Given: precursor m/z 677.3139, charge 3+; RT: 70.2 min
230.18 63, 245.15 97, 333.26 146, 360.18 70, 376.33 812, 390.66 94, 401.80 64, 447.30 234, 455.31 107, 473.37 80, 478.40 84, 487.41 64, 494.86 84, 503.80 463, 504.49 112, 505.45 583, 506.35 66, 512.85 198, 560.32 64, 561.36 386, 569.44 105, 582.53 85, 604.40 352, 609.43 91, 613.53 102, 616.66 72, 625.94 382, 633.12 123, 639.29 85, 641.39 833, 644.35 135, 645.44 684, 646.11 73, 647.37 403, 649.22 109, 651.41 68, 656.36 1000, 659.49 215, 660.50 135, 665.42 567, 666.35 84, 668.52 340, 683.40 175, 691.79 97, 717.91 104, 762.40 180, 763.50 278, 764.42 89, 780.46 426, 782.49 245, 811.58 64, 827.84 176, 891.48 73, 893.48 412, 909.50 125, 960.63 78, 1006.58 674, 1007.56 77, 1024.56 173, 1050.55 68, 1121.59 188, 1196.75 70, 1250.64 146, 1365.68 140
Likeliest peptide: (tmt)-NLM(ox)C(cam)ELDEDC(cam)EK(tmt) (confidence 0.99)
PTMs: a TMT 6/10/11-plex tag on the N-terminus, oxidation on M3, carbamidomethylation on C4, carbamidomethylation on C10 and a TMT 6/10/11-plex tag on K12
Elemental formula: C76[13C]8H138N18[15N]2O31S3
Monoisotopic mass: 2028.9208 Da
Error: -0.5 ppm
Intensity explained: 60%
Backbone bonds with an ion: 8 of 11
Protein's organism: Homo sapiens
Order taken from the database: N1-M3, C4-E5
Peak labels:
y3++	333.26
y1	376.33
y4++	390.66
b5++	447.30
y5++	455.31
y2-H2O	487.41
b6-H2O++	494.86
b6++	503.80
y2	505.45
y2 M+1	506.35
y6++	512.85
y7-H2O++	560.32
b7++	561.36
y7++	569.44
b3	604.40
b8++	625.94
y3-H2O	647.37
y3	665.42
y3 M+1	666.35
b9++	683.40
y4-H2O	762.40
b10++ or y4-NH3	763.50
y4	780.46
b11++	827.84
y5-H2O	891.48
b5	893.48
y5	909.50
b6	1006.58
b6 M+1	1007.56
y6	1024.56
b7	1121.59
b8	1250.64
b9	1365.68

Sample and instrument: Organism of origin: Homo sapiens. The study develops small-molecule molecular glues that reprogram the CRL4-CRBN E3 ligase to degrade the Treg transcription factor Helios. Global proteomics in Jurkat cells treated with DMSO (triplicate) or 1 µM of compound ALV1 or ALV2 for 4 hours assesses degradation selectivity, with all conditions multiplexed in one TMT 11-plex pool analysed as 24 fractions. Experimental condition: run type: fraction series; strain: Jurkat; material: cells; health: T-cell acute lymphoblastic leukemia cell line; time: 4 hours; tmt channels: vehicle (DMSO) x3, ALV1 1 µM, ALV2 1 µM; fraction: 18. Digestion: trypsin. Spectra were acquired by CID fragmentation; the instrument was Orbitrap Fusion Lumos. Fragment tolerance: 0.5 m/z.